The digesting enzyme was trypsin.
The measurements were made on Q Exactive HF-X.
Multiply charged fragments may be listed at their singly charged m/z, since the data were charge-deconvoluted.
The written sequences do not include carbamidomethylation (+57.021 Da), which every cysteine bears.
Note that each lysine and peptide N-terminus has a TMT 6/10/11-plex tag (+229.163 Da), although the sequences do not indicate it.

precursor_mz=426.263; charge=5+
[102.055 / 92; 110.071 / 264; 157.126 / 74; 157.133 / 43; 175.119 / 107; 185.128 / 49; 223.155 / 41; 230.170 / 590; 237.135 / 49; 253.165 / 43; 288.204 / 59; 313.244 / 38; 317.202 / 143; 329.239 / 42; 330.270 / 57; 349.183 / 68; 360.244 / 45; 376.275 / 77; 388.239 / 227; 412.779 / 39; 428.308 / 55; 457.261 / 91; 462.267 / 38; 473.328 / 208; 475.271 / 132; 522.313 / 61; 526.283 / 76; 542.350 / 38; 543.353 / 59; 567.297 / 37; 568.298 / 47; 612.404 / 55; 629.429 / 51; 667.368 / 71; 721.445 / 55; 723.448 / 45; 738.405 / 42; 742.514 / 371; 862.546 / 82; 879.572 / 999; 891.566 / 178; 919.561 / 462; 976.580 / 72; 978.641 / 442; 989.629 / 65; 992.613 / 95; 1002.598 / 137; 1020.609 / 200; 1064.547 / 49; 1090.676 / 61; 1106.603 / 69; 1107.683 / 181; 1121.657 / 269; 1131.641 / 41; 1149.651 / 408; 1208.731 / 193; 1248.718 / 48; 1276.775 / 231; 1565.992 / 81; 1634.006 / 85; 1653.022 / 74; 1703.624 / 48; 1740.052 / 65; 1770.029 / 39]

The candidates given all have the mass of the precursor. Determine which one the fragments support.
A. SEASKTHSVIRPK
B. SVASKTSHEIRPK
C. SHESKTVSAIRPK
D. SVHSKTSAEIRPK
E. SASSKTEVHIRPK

The answer is E. Number of matched b and y ions: 5 for A, 5 for B, 5 for C, 5 for D and 18 for E.

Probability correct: 0.99
Peak assignments: 879.57 = y5; 230.17 = whole tag; 919.56 = b5; 978.64 = y6; 1149.65 = b7; 742.51 = y4; 1121.66 = a7; 110.07 = imm(H); 388.24 = b2; 473.33 = y2; 1020.61 = b6; 1208.73 = y8; 1107.68 = y7; 891.57 = a5; 317.20 = b1; 1002.60 = b6-18; 475.27 = b3; 992.61 = a6; 102.06 = imm(E); 457.26 = b3-18; 862.55 = y5-17; 1565.99 = y9; 376.28 = y1; 1653.02 = y10; 1740.05 = y11; 612.40 = y3-17; 629.43 = y3; 237.14 = VH internal; 1248.72 = b8; 360.24 = a2; 1131.64 = b7-18